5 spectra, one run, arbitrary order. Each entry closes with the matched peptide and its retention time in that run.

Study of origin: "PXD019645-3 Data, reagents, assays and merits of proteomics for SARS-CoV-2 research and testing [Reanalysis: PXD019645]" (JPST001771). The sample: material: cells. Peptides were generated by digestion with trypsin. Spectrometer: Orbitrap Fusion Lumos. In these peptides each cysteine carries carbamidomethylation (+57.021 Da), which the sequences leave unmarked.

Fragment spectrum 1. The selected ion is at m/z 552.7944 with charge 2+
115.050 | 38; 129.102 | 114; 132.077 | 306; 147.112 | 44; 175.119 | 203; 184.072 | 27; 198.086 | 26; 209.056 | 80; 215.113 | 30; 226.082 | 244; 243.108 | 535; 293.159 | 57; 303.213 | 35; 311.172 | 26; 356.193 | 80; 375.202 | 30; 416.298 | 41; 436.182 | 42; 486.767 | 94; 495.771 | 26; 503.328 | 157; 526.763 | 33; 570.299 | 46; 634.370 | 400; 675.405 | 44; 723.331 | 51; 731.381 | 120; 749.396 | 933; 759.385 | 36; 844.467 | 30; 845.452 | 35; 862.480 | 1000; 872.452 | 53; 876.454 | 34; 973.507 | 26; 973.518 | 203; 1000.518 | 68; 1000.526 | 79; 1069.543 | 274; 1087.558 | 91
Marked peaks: y7 at 862.480; y6 at 749.396; b2 at 243.108; y5 at 634.370; b2-17 at 226.082; y1 at 175.119; y8-17 at 973.518; y4 at 503.328; y6-18 at 731.381; y8-18^2 at 486.767; b3 at 356.193; y3 at 416.298; y2 at 303.213; y7-17 at 845.452; y7-18 at 844.467; a2 at 215.113; y6^2 at 375.202; y8^2 at 495.771
Top hit: NQIDMSLKR
P(correct): 99%
Retention time: 5.5 min

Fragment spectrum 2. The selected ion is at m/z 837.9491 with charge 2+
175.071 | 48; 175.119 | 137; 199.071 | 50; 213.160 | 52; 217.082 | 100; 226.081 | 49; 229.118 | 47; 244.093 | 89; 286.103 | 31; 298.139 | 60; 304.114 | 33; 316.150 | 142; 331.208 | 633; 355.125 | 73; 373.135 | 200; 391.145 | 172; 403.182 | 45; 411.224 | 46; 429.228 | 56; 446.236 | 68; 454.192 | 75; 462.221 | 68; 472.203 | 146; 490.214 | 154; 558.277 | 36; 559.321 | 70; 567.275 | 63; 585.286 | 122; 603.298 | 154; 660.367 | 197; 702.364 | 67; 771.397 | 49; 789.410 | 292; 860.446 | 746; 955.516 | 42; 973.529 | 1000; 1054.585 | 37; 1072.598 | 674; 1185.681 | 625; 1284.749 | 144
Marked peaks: y9 at 973.529; y8 at 860.446; y10 at 1072.598; y3 at 331.208; y11 at 1185.681; y7 at 789.410; b4-18 at 373.135; y6 at 660.367; b4 at 391.145; b5 at 490.214; b6 at 603.298; b5-18 at 472.203; y12 at 1284.749; internal SEV at 316.150; y1 at 175.119; b6-18 at 585.286; internal SE at 217.082; b3-18 at 244.093; y5 at 559.321; y4 at 446.236; a5 at 462.221; b7 at 702.364; internal SEV-18 at 298.139; internal VL at 213.160; internal SE-18 at 199.071; y7-18 at 771.397; b2 at 175.071; internal EV at 229.118; internal SSEV at 403.182; y9-18 at 955.516; y10-18 at 1054.585; internal SSE at 304.114; internal SSE-18 at 286.103
Top hit: SSSEVLVLAETLDGVR
P(correct): 99%
Retention time: 15.2 min

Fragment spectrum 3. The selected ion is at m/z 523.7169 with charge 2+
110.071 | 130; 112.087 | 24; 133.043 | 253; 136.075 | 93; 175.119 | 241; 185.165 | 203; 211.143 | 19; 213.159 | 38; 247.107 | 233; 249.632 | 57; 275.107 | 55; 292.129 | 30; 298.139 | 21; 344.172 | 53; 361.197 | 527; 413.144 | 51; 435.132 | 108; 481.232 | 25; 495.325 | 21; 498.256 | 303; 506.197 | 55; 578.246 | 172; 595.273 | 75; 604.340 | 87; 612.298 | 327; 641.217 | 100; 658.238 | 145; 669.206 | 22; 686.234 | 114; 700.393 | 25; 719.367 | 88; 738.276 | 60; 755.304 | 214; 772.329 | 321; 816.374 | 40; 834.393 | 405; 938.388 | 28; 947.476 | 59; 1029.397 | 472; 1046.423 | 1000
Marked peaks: p at 1046.423; y2 at 361.197; y4 at 612.298; y5 at 772.329; y3 at 498.256; imm C(cam) at 133.043; y1 at 175.119; a2 at 247.107; y5-17 at 755.304; a5 at 658.238; imm H at 110.071; b5 at 686.234; b3 at 435.132; imm Y at 136.075; y4-17 at 595.273; y2-17 at 344.172; y3-17 at 481.232; imm R-17 at 112.087; b5-17 at 669.206; y4-17^2 at 298.139
Top hit: (-17.03)-QYCNHWR
P(correct): 99%
Retention time: 6.0 min

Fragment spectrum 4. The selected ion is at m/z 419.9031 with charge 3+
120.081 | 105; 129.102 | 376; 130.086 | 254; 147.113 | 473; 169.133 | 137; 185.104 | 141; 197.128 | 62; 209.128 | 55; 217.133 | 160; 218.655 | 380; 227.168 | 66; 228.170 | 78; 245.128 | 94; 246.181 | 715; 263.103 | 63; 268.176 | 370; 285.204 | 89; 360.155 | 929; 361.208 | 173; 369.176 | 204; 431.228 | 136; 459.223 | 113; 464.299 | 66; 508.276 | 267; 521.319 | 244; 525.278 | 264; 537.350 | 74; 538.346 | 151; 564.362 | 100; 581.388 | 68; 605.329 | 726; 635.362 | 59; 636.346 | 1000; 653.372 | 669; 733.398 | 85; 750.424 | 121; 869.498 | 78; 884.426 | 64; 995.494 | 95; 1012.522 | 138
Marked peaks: b6-17 at 636.346; internal DPF at 360.155; y5 at 605.329; y2 at 246.181; b6 at 653.372; y1 at 147.113; y1-18 at 129.102; b2-17 at 268.176; y4 at 508.276; y1-17 at 130.086; b5-17 at 521.319; internal PVGD at 369.176; y3 at 361.208; internal PF-28 at 217.133; b5 at 538.346; b9 at 1012.522; internal PV-28 at 169.133; b7 at 750.424; internal PFDV at 459.223; imm F at 120.081; b9-17 at 995.494; internal PF at 245.128; b2 at 285.204; b7-17 at 733.398; y2-18 at 228.170; b4-17 at 464.299; internal FD at 263.103; internal PV at 197.128; b6-18 at 635.362
Top hit: KRPVGDPFDVK
P(correct): 99%
Retention time: 5.1 min

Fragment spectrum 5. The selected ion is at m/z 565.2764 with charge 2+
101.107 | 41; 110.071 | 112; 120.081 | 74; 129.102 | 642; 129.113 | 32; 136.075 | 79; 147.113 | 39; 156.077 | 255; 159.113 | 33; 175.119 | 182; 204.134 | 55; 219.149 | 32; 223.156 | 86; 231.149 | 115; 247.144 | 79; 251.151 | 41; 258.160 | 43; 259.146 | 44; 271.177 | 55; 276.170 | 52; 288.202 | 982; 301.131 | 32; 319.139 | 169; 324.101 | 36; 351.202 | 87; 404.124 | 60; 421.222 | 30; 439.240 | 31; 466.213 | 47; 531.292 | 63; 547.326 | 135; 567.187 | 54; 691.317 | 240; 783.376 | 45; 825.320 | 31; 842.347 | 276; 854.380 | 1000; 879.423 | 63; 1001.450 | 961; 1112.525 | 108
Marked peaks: y6 at 854.380; y2 at 288.202; y7 at 1001.450; b6 at 842.347; y5 at 691.317; y1 at 175.119; imm Y at 136.075; imm F at 120.081; y4 at 531.292; internal CQD at 404.124; y2-17 at 271.177; internal YCQD at 567.187; b2 at 276.170; b2-17 at 259.146; b2-18 at 258.160; a1 at 101.107; internal YC at 324.101; imm R at 129.113; b6-17 at 825.320; b3-18 at 421.222
Top hit: KFYCQDIR
P(correct): 99%
Retention time: 4.7 min